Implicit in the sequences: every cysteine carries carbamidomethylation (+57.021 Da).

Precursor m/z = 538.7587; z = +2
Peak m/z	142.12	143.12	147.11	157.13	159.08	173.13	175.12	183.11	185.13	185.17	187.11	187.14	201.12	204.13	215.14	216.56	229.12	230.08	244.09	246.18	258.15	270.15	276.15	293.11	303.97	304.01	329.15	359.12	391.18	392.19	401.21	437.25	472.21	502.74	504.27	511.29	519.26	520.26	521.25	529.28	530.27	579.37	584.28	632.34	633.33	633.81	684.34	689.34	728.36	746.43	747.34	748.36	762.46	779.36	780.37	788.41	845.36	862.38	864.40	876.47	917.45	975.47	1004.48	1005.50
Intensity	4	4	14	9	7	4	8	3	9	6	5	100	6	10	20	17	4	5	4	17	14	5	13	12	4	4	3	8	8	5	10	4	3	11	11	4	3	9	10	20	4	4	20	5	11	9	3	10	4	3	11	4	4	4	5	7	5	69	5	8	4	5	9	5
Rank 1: TLDNELDEK
Est. probability: 99%
Chemical formula: C44H73N11O20 | Source protein: Laminin subunit beta-1 (LAMB1, F1MNT4) | Protein's organism: Bos taurus
What each peak is:
| m/z | ion |
|---|---|
| 147.11 | y1 |
| 276.15 | y2 |
| 391.18 | y3 |
| 504.27 | y4 |
| 862.38 | y7 |
| 975.47 | y8 |
| 215.14 | b2 |
| 258.15 | y2-18 |
| 845.36 | y7-17 |
| 187.14 | a2 |
| 201.12 | internal LD-28 |
| 229.12 | internal LD |
| 230.08 | internal DN |
| 244.09 | internal NE |
| 359.12 | internal DNE |

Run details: The origin of the sample is Bos taurus. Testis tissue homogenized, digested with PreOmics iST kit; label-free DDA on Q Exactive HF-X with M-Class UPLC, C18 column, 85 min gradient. Sample conditions: material: testes parenchyma. The protein sample was treated with trypsin for digestion. Fragmentation was done with HCD.